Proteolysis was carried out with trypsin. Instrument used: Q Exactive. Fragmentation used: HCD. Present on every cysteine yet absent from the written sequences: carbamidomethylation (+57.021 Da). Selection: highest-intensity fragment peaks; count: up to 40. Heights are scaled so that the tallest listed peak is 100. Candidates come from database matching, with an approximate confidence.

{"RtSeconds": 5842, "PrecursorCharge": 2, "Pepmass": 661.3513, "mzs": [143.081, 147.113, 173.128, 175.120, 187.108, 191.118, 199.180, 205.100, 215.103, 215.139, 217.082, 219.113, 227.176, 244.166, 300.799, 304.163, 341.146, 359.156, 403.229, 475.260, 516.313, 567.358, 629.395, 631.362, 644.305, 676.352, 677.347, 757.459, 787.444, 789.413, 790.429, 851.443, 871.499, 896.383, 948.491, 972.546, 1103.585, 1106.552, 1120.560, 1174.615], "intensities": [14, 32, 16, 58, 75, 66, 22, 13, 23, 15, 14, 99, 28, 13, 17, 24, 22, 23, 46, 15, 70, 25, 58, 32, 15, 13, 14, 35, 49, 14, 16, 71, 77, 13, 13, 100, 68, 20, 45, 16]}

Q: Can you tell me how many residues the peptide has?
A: The peptide has 11 residues.

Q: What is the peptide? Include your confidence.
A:
* FAMTNQILVER, 0.99

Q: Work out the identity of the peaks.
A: {"175.120": "y1", "191.118": "a2", "199.180": "internal-IL-28", "219.113": "b2", "227.176": "internal-IL", "304.163": "y2", "403.229": "y3", "516.313": "y4", "629.395": "y5", "757.459": "y6", "871.499": "y7", "972.546": "y8", "1103.585": "y9", "1174.615": "y10"}